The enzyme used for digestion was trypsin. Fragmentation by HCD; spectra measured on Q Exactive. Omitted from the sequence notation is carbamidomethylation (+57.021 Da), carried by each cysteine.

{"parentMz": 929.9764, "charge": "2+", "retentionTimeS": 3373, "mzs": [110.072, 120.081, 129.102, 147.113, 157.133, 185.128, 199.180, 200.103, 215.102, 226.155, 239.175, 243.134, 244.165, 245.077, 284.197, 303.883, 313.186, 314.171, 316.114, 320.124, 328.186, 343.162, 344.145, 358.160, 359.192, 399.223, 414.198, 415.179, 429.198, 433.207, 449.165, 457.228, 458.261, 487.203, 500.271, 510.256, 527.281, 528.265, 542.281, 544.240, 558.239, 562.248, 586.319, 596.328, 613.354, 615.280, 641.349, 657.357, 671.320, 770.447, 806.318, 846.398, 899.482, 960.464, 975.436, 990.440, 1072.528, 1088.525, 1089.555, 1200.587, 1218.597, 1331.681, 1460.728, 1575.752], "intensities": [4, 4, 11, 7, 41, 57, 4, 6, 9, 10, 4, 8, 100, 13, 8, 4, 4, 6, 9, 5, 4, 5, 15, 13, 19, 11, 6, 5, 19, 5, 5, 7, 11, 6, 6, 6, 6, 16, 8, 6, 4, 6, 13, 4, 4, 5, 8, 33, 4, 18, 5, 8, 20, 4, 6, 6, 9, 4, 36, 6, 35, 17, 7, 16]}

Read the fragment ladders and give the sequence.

The precursor's neutral mass is 1857.938 Da, given m/z 929.9764 and charge 2+.

y ladder, read from the C-terminal end, beginning with water plus a proton (19.018):
y1 147.113: +128.095 = K
y2 244.165: +97.052 = P
y3 359.192: +115.027 = D
y4 458.261: +99.069 = V
y5 586.319: +128.058 = Q
y6 657.357: +71.038 = A
y7 770.447: +113.090 = L/I
y8 899.482: +129.035 = E
y9 1089.555: +190.073 = W(+3.99)
y10 1218.597: +129.042 = E
y11 1331.681: +113.084 = L/I
y12 1460.728: +129.047 = E
y13 1575.752: +115.024 = D
What is left from the last y ion to MH+: 283.19 = an unassigned stretch

Beginning at a proton (1.007), read the b ions from the N-terminus:
b2 185.128: +184.121 = a gap consistent with A + L/I
b3 284.197: +99.069 = V
b4 399.223: +115.026 = D
b5 528.265: +129.042 = E
b6 641.349: +113.084 = L/I
b? 960.464: +319.115 = an unassigned stretch

Result: <gap 184.121>VDELEW(kyn)ELAQVDPK, incomplete where a mass is shown. L stands for leucine or isoleucine, which have the same mass.

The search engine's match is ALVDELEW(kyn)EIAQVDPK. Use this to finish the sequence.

Gap 184.121 -> AL (184.121)
Its calculated mass is 1857.936 Da, and the precursor gives 1857.938.

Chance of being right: 90%
Fragment matches: 129.10 is y1-H2O, 147.11 is y1, 157.13 is a2, 185.13 is b2, 200.10 is int(AQ), 215.10 is int(VD), 226.16 is y2-H2O, 243.13 is int(EL), 244.17 is y2, 245.08 is int(DE), 284.20 is b3, 313.19 is int(IAQ), 314.17 is int(EIA), 320.12 is int(EW(kyn)), 328.19 is int(LVD), 343.16 is int(QVD), 344.15 is int(VDE), 358.16 is int(DEL), 359.19 is y3, 399.22 is b4, 414.20 is int(AQVD), 433.21 is int(LEW(kyn)), 449.17 is int(EW(kyn)E), 457.23 is int(LVDE), 458.26 is y4, 487.20 is int(DELE), 500.27 is a5, 510.26 is b5-H2O, 528.27 is b5, 562.25 is int(ELEW(kyn)), 586.32 is y5, 613.35 is a6, 641.35 is b6, 657.36 is y6, 770.45 is y7, 899.48 is y8, 960.46 is b8, 1072.53 is y9-NH3, 1089.56 is y9, 1200.59 is y10-H2O, 1218.60 is y10, 1331.68 is y11, 1460.73 is y12, 1575.75 is y13